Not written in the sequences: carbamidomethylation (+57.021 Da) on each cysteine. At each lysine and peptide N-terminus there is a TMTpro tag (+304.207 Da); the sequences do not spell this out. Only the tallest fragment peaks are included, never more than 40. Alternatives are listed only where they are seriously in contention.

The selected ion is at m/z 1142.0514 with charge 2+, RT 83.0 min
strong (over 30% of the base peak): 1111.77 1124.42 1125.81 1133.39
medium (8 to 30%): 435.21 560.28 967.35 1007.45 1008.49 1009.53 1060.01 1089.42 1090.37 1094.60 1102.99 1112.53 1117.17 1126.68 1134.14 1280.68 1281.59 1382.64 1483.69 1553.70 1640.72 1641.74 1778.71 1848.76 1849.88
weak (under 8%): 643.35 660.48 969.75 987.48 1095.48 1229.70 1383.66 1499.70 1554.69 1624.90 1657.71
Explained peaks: no assignments
Ranking: not identified
Precursor neutral mass: 2282.088 Da

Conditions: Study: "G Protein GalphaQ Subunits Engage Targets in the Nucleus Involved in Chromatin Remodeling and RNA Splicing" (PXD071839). Organism of origin: Homo sapiens. Sample details: strain: HEK293A; material: cells; extract: streptavidin pulldown of biotinylated proteins; multiplexed conditions: Galphaq(Q209L)-TurboID, Galphaq(wild type)-TurboID, TurboID-CaaX control. Proteolytic enzyme: trypsin. Run on Orbitrap Fusion, fragmented with CID. Low-resolution MS/MS; allow 0.5 m/z on fragment masses.